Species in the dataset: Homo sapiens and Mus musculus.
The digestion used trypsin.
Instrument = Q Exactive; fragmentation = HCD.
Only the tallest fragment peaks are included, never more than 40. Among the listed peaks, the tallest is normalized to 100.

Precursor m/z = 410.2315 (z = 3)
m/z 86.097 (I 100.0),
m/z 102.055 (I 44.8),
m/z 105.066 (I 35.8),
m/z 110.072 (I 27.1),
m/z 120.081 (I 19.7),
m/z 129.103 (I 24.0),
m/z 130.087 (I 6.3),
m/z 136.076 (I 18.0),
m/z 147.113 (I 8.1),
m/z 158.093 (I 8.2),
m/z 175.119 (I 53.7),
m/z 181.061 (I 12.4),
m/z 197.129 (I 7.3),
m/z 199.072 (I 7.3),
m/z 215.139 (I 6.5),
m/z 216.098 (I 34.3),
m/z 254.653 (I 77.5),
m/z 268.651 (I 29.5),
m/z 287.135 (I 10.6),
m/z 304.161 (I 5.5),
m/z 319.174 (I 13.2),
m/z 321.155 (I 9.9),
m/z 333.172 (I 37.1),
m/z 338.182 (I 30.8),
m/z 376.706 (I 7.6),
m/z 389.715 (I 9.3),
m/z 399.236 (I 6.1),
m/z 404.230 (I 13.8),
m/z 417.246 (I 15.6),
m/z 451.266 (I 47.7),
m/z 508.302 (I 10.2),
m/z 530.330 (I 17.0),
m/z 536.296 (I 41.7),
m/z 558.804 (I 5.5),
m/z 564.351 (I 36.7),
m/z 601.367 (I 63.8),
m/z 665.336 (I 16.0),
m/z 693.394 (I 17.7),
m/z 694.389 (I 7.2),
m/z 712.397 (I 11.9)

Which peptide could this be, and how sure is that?
IREHELLYR
Posterior probability: 99%

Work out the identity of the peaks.
- 86.097: imm(L/I)
- 175.119: y1
- 451.266: y3
- 102.055: imm(E)
- 536.296: b4
- 333.172: b5++
- 564.351: y4
- 338.182: y2
- 268.651: b4++
- 110.072: imm(H)
- 136.076: imm(Y)
- 693.394: y5
- 665.336: b5
- 404.230: parent-H2O+++
- 508.302: a4
- 321.155: y2-NH3
- 389.715: b6++
- 158.093: y1-NH3
- 399.236: b3